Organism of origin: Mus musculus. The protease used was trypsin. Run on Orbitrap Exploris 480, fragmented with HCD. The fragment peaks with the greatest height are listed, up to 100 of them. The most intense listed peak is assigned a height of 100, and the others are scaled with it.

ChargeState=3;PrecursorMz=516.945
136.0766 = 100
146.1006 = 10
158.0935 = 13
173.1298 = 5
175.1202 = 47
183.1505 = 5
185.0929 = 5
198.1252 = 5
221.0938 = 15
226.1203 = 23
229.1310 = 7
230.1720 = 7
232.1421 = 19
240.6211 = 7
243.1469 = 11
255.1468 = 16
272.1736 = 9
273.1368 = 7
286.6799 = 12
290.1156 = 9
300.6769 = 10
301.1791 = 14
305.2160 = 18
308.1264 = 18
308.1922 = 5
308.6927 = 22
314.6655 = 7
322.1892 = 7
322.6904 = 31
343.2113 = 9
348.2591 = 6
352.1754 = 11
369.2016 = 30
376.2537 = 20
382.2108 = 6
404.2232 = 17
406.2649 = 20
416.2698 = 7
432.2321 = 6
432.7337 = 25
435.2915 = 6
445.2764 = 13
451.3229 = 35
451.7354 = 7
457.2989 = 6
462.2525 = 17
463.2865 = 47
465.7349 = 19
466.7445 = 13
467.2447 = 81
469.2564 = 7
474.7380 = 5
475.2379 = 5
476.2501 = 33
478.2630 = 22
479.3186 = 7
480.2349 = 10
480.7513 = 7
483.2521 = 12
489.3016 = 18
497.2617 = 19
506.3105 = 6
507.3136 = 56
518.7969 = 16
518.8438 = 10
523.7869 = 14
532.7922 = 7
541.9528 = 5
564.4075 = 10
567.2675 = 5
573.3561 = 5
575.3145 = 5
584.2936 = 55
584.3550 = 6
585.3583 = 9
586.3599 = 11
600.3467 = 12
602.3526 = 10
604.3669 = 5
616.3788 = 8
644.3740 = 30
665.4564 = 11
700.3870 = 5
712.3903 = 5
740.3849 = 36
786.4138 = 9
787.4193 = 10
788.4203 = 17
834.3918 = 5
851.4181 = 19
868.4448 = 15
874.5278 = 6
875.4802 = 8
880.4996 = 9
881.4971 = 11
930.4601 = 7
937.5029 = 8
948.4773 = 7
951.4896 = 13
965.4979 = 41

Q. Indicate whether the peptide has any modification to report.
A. Yep: a TMTpro tag on the N-terminus.

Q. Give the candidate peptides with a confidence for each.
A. [TMTpro]-ASHYSDQLAPR [99%]

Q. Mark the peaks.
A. 175.1202 (y1+), 272.1736 (y2+), 343.2113 (y3+), 584.3550 (y5+), 786.4138 (y7+), 376.2537 (b1+), 463.2865 (b2+), 600.3467 (b3+), 300.6769 (b3++), 382.2108 (b4++), 158.0935 (y1-NH3+), 255.1468 (y2-NH3+), 445.2764 (b2-H2O+), 348.2591 (a1+), 435.2915 (a2+), 136.0766 (imm. Y), 305.2160 (whole tag)

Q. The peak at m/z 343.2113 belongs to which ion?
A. The peak at m/z 343.2113 comes from y3+, that is, the last 3 residues (APR), charge 1+.

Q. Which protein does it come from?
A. Protein transport protein Sec16A (Sec16a, E9QAT4), residues 1241 to 1251.

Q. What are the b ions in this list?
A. b1, b2, b3 and b4.

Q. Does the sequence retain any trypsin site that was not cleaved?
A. No missed cleavages.